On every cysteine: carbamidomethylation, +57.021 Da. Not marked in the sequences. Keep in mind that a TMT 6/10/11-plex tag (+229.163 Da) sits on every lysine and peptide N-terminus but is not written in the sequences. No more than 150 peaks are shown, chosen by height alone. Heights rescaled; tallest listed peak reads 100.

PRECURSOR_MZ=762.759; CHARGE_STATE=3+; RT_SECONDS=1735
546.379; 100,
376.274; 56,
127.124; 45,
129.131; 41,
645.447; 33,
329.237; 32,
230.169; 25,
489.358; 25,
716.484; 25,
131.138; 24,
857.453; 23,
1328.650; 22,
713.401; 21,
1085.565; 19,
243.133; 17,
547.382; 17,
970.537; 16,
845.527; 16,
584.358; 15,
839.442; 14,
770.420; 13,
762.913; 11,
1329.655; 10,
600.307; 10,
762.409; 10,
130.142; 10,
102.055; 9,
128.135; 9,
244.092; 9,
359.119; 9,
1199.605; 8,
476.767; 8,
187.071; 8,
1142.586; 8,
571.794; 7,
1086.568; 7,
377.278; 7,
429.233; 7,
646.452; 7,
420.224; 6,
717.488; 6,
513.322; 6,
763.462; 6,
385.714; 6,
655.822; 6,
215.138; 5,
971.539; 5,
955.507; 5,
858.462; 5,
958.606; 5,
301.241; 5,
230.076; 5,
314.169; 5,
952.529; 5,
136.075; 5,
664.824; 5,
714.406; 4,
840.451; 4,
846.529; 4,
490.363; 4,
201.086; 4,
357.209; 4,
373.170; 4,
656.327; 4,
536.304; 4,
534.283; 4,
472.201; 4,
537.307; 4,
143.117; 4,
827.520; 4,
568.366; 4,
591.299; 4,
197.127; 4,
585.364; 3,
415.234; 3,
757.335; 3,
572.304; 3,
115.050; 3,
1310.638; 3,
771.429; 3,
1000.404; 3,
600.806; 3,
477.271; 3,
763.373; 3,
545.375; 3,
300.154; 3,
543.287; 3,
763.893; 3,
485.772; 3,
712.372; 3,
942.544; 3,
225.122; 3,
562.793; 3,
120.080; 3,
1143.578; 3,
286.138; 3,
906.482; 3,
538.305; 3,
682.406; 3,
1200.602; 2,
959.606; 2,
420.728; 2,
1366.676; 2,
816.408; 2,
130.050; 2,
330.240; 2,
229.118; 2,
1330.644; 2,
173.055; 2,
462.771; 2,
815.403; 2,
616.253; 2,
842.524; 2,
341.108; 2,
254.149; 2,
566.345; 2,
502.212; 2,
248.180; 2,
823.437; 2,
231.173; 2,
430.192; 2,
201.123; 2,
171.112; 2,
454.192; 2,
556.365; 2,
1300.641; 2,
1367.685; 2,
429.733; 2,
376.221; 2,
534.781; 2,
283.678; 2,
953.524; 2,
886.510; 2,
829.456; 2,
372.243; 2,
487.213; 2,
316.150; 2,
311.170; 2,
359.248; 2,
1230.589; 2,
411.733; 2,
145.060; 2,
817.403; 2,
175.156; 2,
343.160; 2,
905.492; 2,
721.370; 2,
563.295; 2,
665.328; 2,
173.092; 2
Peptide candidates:
1. VPSAEGSLDGGELEAVGLK | 0.99
Chemical formula: C94[13C]8H170N22[15N]2O34
Explained intensity: 78%
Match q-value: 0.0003
Protein match: AHNAK nucleoprotein 2 (AHNAK2, A0A8V0ZIT5)
Taxon: Gallus gallus
Interpreted peaks:
  102.055 immonium E
  115.050 internal GG
  127.124 tag reporter
  128.135 tag reporter
  129.131 tag reporter
  130.142 tag reporter
  131.138 tag reporter
  143.117 internal AV-CO
  145.060 internal GS
  171.112 internal AV
  173.055 internal DG
  173.092 internal AE-CO
  187.071 internal EG
  201.086 internal AE
  201.123 internal SL
  215.138 internal EL-CO
  225.122 internal EL-H2O
  229.118 internal LD
  230.076 internal DGG
  230.169 tag ion
  231.173 tag ion M+1
  243.133 internal EL
  244.092 internal GGE
  286.138 internal LDG
  300.154 internal GEL
  301.241 a1
  314.169 internal LEA
  316.150 internal SLD
  329.237 b1
  330.240 b1 M+1
  343.160 internal LDGG
  359.119 internal DGGE
  359.248 y1-NH3
  373.170 internal GSLD
  376.274 y1
  377.278 y1 M+1
  489.358 y2
  490.363 y2 M+1
  513.322 b3
  546.379 y3
  547.382 y3 M+1
  556.365 a4
  566.345 b4-H2O
  584.358 b4
  585.364 b4 M+1
  645.447 y4
  646.452 y4 M+1
  713.401 b5
  714.406 b5 M+1
  716.484 y5
  717.488 y5 M+1
  770.420 b6
  771.429 b6 M+1
  827.520 y6-H2O
  829.456 a7
  839.442 b7-H2O
  840.451 b7-H2O M+1
  845.527 y6
  846.529 y6 M+1
  857.453 b7
  858.462 b7 M+1
  942.544 a8
  952.529 b8-H2O
  953.524 b8-H2O M+1
  958.606 y7
  959.606 y7 M+1
  970.537 b8
  971.539 b8 M+1
  1085.565 b9
  1086.568 b9 M+1
  1142.586 b10
  1199.605 b11
  1200.602 b11 M+1
  1310.638 b12-H2O
  1328.650 b12
  1329.655 b12 M+1

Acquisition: Taxonomy: Gallus gallus. The sample: strain: specific-pathogen-free chicken; material: bursa of Fabricius; fraction: 8. The protease used was trypsin. For these measurements the instrument was Q Exactive Plus and fragmentation was done by HCD.